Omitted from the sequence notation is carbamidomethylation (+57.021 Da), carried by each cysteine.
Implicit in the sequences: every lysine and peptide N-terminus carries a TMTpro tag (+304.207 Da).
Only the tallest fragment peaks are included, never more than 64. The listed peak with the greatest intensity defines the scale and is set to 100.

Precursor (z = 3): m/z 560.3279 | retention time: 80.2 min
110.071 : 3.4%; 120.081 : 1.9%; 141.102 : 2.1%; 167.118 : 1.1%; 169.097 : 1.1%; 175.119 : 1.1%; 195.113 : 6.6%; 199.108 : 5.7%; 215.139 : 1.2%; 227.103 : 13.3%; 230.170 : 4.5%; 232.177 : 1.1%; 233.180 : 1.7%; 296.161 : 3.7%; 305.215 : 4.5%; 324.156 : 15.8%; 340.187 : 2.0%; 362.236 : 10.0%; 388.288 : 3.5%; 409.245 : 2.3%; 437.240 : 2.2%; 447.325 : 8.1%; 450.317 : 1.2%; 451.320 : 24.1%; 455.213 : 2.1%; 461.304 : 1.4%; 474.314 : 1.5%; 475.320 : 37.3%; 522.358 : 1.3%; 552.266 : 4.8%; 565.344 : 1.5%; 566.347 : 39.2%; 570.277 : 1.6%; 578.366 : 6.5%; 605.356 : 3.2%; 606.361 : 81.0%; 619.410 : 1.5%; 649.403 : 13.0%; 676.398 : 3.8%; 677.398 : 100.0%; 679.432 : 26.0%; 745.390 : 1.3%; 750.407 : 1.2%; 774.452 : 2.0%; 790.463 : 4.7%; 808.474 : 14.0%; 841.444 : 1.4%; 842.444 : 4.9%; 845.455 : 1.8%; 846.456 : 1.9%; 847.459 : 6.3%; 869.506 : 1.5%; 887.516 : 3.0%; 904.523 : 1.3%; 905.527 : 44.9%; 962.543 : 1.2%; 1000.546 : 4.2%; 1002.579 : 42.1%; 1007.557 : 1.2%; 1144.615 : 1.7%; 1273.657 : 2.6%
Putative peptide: GIMAPPEIDK, 0.99
Modified residues: only the fixed ones | Monoisotopic mass: 1677.9621 Da | Share of listed intensity explained: 88% | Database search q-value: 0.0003 | Observed mass: 1677.962 Da | Residues the ladder does not order: none
Annotation:
* 677.398 = b4
* 606.361 = b3
* 905.527 = y5
* 1002.579 = y6
* 566.347 = y2
* 475.320 = b2
* 679.432 = y3
* 451.320 = y1
* 324.156 = internal PPE
* 808.474 = y4
* 227.103 = internal PE
* 649.403 = a4
* 362.236 = b1
* 447.325 = a2
* 195.113 = internal PP
* 578.366 = a3
* 199.108 = internal PE-CO
* 552.266 = internal PPEID
* 790.463 = y4-H2O
* 305.215 = intact tag
* 1000.546 = b7
* 887.516 = y5-H2O
* 437.240 = internal PPEI
* 141.102 = internal AP-CO
* 455.213 = internal PEID
* 774.452 = b5
* 340.187 = internal PEI
* 167.118 = internal PP-CO
* 169.097 = internal AP

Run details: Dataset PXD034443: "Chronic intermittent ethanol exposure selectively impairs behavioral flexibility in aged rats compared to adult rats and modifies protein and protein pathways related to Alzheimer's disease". Sample organism: Rattus norvegicus. Proteins were digested with trypsin. MS instrument: Q Exactive HF.